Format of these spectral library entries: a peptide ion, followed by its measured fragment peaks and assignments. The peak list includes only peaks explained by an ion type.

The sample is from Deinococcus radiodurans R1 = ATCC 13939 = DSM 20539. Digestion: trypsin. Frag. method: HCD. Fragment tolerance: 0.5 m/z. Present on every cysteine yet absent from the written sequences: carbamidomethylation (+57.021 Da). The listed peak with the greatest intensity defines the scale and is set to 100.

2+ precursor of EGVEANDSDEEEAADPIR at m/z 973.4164
175.17,15.5 <y1+>;
187.11,7.5 <b2+>;
268.11,18.8 <b3-H2O+>;
286.18,11.8 <b3+>;
385.36,100.0 <y3+>;
386.21,5.5 <y3+ isotope>;
397.26,10.4 <b4-H2O+>;
500.47,14.6 <y4+>;
553.38,5.5 <y5-H2O+>;
571.48,13.3 <y5+>;
600.33,13.7 <b6+>;
642.55,21.6 <y6+>;
882.62,16.0 <y8-H2O+>;
900.53,30.3 <y8+>;
1029.83,25.1 <y9+>;
1144.72,32.0 <y10+>;
1231.78,46.1 <y11+>;
1232.72,16.4 <y11+ isotope>;
1304.61,6.0 <b12+>;
1329.69,7.7 <y12-NH3+>;
1346.81,42.5 <y12+>;
1460.92,45.3 <y13+>;
1461.86,9.1 <y13+ isotope>;
1532.07,37.4 <y14+>;
1661.07,8.3 <y15+>
How sure: secure

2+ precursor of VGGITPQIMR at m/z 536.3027
129.09,4.6 <a2+>;
157.06,17.4 <b2+>;
175.20,5.8 <y1+>;
214.18,23.5 <b3+>;
299.23,40.1 <a4+>;
306.21,4.1 <y2+>;
322.76,12.0 <y5++>;
327.21,6.3 <b4+>;
410.30,4.1 <b5-H2O+>;
419.36,7.0 <y3+>;
428.30,4.3 <b5+>;
530.35,2.2 <y4-NH3+>;
547.33,3.5 <y4+>;
627.37,5.1 <y5-NH3+>;
644.50,100.0 <y5+>;
645.57,13.4 <y5+ isotope>;
745.58,75.4 <y6+>;
746.55,9.7 <y6+ isotope>;
858.68,4.4 <y7+>;
915.76,26.4 <y8+>;
916.64,5.4 <y8+ isotope>;
972.71,41.6 <y9+>;
973.75,12.4 <y9+ isotope>
How sure: secure

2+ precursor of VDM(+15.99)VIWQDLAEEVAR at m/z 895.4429
175.11,12.6 <y1+>;
187.08,14.5 <a2+>;
362.21,42.3 <b3+>;
363.15,11.2 <b3+ isotope>;
461.30,44.8 <b4+>;
574.40,12.7 <b5+>;
665.49,13.1 <y11++>;
760.65,10.6 <b6+>;
787.61,18.5 <y7+>;
902.56,28.4 <y8+>;
1030.81,59.7 <y9+>;
1031.73,14.9 <y9+ isotope>;
1198.78,11.5 <y10-H2O+>;
1216.78,100.0 <y10+>;
1217.85,46.9 <y10+ isotope>;
1329.95,21.5 <y11+>
How sure: secure